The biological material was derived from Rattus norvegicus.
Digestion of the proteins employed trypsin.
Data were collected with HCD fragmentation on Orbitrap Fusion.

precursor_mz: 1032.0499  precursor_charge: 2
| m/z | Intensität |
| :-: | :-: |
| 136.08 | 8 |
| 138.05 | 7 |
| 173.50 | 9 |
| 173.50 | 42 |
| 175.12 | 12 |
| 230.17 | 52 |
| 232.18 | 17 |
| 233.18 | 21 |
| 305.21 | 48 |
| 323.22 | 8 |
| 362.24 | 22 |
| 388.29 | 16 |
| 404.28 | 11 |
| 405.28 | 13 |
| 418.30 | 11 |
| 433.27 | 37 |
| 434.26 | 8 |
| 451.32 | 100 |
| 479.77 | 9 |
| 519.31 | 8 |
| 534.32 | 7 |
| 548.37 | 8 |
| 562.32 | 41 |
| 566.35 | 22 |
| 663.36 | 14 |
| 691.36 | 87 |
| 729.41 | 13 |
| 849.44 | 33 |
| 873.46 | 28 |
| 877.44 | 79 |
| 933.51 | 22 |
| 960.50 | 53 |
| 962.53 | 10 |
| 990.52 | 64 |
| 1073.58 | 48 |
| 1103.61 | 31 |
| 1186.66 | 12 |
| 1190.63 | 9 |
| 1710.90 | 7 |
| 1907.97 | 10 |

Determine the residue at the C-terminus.
That is lysine (K).

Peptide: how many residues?
13 residues long.

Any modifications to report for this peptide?
Yes, it has a TMTpro tag on the N-terminus and a TMTpro tag on K13.

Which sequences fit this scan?
[TMTpro]-GAEEWILSGSYDK[TMTpro]
Confidence: high

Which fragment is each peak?
imm(Y) (136.08); cleaved tag (305.21); b_1 (362.24); a_2 (405.28); b_2 (433.27); y_1 (451.32); a_3 (534.32); b_3 (562.32); y_2 (566.35); a_4 (663.36); b_4 (691.36); y_3 (729.41); a_5 (849.44); y_5 (873.46); b_5 (877.44); y_6 (960.50); a_6 (962.53); b_6 (990.52); y_7 (1073.58); b_7 (1103.61); y_8 (1186.66); b_8 (1190.63)

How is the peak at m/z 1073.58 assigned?
What appears at m/z 1073.58 is y_7, namely the last 7 residues (LSGSYDK), charge 1+.

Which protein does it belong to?
Ribosome biogenesis protein WDR12 (Wdr12, P61480), residues 109 to 121.

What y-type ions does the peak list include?
y1, y2, y3, y5, y6, y7 and y8.

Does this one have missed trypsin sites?
It has none.